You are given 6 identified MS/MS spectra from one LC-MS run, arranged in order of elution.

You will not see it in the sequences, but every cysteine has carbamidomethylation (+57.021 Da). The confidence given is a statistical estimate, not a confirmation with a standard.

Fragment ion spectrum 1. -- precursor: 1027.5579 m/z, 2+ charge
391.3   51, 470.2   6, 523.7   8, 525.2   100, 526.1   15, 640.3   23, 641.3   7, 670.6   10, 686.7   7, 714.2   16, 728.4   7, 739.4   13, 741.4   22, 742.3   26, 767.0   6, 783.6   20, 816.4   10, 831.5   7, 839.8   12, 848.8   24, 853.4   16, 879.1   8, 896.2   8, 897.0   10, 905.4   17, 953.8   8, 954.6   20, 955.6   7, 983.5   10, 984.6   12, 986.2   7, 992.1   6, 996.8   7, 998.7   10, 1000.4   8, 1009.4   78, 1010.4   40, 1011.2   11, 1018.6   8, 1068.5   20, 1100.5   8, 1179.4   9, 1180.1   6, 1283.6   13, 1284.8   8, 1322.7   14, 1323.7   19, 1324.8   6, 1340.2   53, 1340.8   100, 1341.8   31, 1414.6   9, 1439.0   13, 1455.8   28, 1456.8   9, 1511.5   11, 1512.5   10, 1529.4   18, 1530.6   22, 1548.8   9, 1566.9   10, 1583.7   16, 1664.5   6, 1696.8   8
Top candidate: MILIQDGSQNTNVDK(+6.02)PLR(+6.02) (confidence 99%)
Elemental formula: C74[13C]12H148N26O29S | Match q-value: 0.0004 | Protein: Far upstream element-binding protein 2 (Khsrp, Q3U0V1) | Position in protein: 268-285 | Organism: Mus musculus | Order not fixed by the main ion series: M1-I2, S8-Q9, P16-R18
Fragment matches: 525.2 (y4), 1340.8 (y12), 391.3 (y3), 1341.8 (y12 M+1), 848.8 (y15++), 640.3 (y5), 1068.5 (y9), 954.6 (y8), 905.4 (y16++), 853.4 (y7), 714.2 (b6), 1583.7 (y14), 526.1 (y4 M+1), 1322.7 (y12-H2O), 739.4 (y6), 1283.6 (y11), 839.8 (y15-H2O++), 1511.5 (b14-H2O), 1512.5 (b14-H2O M+1), 1414.6 (b13), 1696.8 (y15), 1018.6 (prec-H2O++), 1100.5 (b10), 728.4 (y13++), 641.3 (y5 M+1), 955.6 (y8 M+1)

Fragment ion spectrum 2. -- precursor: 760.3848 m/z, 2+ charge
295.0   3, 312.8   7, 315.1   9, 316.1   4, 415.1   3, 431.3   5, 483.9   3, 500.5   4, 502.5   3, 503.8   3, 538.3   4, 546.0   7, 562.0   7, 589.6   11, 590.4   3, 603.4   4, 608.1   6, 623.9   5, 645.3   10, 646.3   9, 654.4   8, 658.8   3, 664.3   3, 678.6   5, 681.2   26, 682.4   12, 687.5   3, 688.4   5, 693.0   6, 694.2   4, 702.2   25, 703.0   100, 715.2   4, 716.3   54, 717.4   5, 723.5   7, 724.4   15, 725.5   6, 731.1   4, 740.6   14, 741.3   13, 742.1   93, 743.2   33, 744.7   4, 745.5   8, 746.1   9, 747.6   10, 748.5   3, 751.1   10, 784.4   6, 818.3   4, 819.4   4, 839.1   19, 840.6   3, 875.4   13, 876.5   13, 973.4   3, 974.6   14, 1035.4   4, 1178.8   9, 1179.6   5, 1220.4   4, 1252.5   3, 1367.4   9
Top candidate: DPEGFVGHPVNAFK(+6.02) (confidence 99%)
Elemental formula: C64[13C]6H100N18O20 | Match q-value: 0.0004 | Protein: Prolyl 4-hydroxylase subunit alpha-1 (P4ha1, Q60715) | Position in protein: 73-86 | Organism: Mus musculus | Order not fixed by the main ion series: G4-F5, P9-V10, N11-A12
Fragment matches: 703.0 (y13++), 681.2 (y6), 702.2 (b7), 839.1 (b8), 974.6 (y9), 875.4 (y8), 682.4 (y6 M+1), 589.6 (y11++), 751.1 (prec-H2O++), 645.3 (b6), 1367.4 (b13), 1178.8 (y11), 654.4 (y12++), 546.0 (b5), 818.3 (y7), 1220.4 (b12), 1035.4 (b10), 664.3 (y6-NH3)

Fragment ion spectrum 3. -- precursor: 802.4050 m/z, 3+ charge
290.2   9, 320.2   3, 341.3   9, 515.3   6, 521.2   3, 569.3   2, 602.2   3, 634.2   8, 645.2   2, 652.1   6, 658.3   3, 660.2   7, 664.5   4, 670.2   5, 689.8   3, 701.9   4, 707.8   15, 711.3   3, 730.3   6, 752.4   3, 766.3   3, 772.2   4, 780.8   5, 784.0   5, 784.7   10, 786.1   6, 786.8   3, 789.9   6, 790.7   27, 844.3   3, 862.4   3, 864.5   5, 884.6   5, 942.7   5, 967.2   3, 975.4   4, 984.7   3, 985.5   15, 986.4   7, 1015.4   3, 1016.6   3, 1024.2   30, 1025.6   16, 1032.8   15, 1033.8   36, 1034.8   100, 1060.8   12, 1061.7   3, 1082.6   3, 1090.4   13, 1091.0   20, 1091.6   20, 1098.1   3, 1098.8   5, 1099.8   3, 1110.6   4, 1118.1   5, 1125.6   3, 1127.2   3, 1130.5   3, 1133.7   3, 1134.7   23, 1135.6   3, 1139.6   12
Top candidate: HSLPSGLGLSETQITSHGFDSTK(+6.02) (confidence 99%)
Elemental formula: C97[13C]6H163N29O37 | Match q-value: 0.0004 | Protein: Arfaptin-1 (Arfip1, G5E8V9) | Position in protein: 35-57 | Organism: Mus musculus | Order not fixed by the main ion series: P4-S5, L7-L9, S10-I14, S16-H17, G18-D20, S21-T22
Fragment matches: 1034.8 (y20++), 1024.2 (b20-H2O++), 1134.7 (y22++), 1091.0 (y21++), 1025.6 (y20-H2O++), 1032.8 (b20++), 985.5 (y9), 341.3 (y3), 290.2 (b6++), 660.2 (y6), 986.4 (y9 M+1), 884.6 (y8), 942.7 (y18++), 1127.2 (b22++), 862.4 (b9), 320.2 (b3-H2O)

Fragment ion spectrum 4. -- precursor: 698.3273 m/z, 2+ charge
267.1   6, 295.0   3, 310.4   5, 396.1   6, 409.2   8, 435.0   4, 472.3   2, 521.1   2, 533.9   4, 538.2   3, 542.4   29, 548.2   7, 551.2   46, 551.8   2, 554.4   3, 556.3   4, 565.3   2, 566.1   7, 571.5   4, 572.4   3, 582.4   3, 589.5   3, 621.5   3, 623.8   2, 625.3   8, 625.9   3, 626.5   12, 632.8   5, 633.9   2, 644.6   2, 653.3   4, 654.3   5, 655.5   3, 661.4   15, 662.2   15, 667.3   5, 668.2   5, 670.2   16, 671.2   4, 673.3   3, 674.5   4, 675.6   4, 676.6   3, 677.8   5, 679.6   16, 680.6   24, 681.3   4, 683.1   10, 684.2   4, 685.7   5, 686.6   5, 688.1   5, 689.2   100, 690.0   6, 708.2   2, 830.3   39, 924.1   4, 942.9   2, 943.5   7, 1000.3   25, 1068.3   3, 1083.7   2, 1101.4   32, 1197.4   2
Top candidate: MYTGLCNFVER(+6.02) (confidence 99%)
Elemental formula: C54[13C]6H92N16O18S2 | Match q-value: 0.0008 | Protein: Metalloproteinase inhibitor 3 (Timp3, P39876) | Position in protein: 113-123 | Organism: Mus musculus | Order not fixed by the main ion series: M1-Y2, G4-L5, V9-R11
Fragment matches: 689.2 (prec-H2O++), 551.2 (y9++), 830.3 (y6), 1101.4 (y9), 542.4 (y9-H2O++), 1000.3 (y8), 670.2 (y5), 409.2 (y3), 548.2 (b5-H2O), 566.1 (b5), 396.1 (b3), 267.1 (a2), 671.2 (y5 M+1), 435.0 (b4-H2O), 556.3 (y4), 295.0 (b2), 1068.3 (b9-H2O), 708.2 (b6-H2O), 1197.4 (b10-H2O)

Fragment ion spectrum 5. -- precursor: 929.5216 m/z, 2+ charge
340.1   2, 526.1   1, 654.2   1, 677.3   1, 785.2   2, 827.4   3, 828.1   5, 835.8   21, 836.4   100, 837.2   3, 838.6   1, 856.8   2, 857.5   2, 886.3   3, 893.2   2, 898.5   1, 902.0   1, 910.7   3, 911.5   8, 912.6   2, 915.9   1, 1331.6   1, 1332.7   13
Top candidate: SVPNQPTTNEILQAVLK(+6.02) (confidence 85%); or other (confidence 15%)
Elemental formula: C75[13C]6H138N22O27 | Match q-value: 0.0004 | Protein: Proteasome adapter and scaffold protein ECM29 (Ecpas, Q6PDI5) | Position in protein: 1601-1617 | Organism: Mus musculus | Order not fixed by the main ion series: P3-Q5, P6-I11, L12-K17
Fragment matches: 836.4 (y15++), 1332.7 (y12), 911.5 (a9), 827.4 (y15-H2O++), 886.3 (y16++), 677.3 (y6), 526.1 (b5)

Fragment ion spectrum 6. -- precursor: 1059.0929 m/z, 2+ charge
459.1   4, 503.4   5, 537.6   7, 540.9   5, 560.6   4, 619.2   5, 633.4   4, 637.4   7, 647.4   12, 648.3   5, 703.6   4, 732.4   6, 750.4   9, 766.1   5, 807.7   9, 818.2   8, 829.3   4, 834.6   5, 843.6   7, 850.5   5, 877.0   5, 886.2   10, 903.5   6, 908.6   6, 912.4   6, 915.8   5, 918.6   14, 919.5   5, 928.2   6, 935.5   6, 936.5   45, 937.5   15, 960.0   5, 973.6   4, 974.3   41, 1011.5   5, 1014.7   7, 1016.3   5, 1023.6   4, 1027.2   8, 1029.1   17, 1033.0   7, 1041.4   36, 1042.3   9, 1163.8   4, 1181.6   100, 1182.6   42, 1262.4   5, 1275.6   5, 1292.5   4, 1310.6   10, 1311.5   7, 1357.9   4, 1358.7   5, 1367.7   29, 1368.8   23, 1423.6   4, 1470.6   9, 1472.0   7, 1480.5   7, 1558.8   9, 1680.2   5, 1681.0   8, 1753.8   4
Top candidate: GLPGIAGALGEPGPLGISGPPGAR(+6.02) (confidence 90%)
Elemental formula: C88[13C]6H155N27O28 | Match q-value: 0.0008 | Protein: Collagen alpha-2(I) chain (Col1a2, Q01149) | Position in protein: 889-912 | Organism: Mus musculus | Order not fixed by the main ion series: G1-L2, P3-A8, P12-I17, S18-G19, P20-R24
Fragment matches: 1181.6 (y13), 936.5 (b11), 1182.6 (y13 M+1), 974.3 (y22++), 1367.7 (y15), 1368.8 (y15 M+1), 937.5 (b11 M+1), 918.6 (b11-H2O), 647.4 (y7), 1310.6 (y14), 1470.6 (b17), 807.7 (b10), 750.4 (b9), 637.4 (b8), 1311.5 (y14 M+1), 912.4 (y10-H2O), 908.6 (a11), 732.4 (b9-H2O), 648.3 (y7 M+1), 619.2 (b8-H2O), 503.4 (y5), 919.5 (b11-H2O M+1), 1163.8 (y13-H2O)

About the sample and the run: Origin (species): Mus musculus. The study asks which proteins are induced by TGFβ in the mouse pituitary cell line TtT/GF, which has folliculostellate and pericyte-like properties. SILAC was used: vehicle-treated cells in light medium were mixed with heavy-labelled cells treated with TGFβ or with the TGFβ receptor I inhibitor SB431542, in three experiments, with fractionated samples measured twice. The sample: strain: TtT/GF; material: cultured cells; silac mix: vehicle (light) and TGFβ (heavy); fraction: fraction 10. Enzyme used for proteolysis: trypsin. Analysis was carried out on LTQ Orbitrap. Fragment masses are of low resolution, good to about 0.5 m/z.